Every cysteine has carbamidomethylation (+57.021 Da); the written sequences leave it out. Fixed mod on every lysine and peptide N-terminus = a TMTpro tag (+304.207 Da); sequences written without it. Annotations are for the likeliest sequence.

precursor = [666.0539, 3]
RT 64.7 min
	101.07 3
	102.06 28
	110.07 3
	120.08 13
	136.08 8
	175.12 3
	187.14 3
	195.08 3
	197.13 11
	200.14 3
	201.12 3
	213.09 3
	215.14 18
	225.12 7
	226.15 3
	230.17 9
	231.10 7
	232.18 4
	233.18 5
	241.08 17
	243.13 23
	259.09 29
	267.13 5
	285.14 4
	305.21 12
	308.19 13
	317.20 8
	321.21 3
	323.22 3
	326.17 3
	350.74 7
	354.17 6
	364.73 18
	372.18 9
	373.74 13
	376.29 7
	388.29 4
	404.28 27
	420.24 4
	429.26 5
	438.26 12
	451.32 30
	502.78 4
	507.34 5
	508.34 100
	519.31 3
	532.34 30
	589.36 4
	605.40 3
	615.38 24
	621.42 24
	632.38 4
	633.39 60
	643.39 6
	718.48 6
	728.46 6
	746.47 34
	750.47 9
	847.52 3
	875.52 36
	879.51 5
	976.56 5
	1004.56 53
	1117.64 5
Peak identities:
| m/z | ion |
|---|---|
| 451.32 | y1 +K |
| 508.34 | y2 +G |
| 621.42 | y3 +L |
| 750.47 | y4 +E |
| 879.51 | y5 +E |
| 404.28 | b1 +V |
| 532.34 | b2 +Q |
| 633.39 | b3 +T |
| 746.47 | b4 +L |
| 875.52 | b5 +E |
| 1004.56 | b6 +E |
| 1117.64 | b7 +L |
| 615.38 | b3-18 |
| 728.46 | b4-18 |
| 376.29 | a1 |
| 605.40 | a3 |
| 718.48 | a4 |
| 847.52 | a5 |
| 976.56 | a6 |
| 187.14 | int TL-28 |
| 197.13 | int TL-18 |
| 215.14 | int TL |
| 225.12 | int LE-18 |
| 231.10 | int EE-28 |
| 241.08 | int EE-18 |
| 243.13 | int LE |
| 259.09 | int EE |
| 354.17 | int LEE-18 |
| 372.18 | int LEE |
| 101.07 | Q immonium |
| 102.06 | E immonium |
| 305.21 | intact tag |
Peptide matches: {"VQTLEELEELGK": 0.99}
PTMs: only the fixed ones
Calculated monoisotopic mass: 1995.1385 Da
Cleavages seen: 11 of 11
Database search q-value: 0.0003
Measured neutral mass: 1995.140 Da

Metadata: The origin of the sample is Homo sapiens. The peptides result from digestion with trypsin. Spectra were acquired by HCD fragmentation; the instrument was Q Exactive.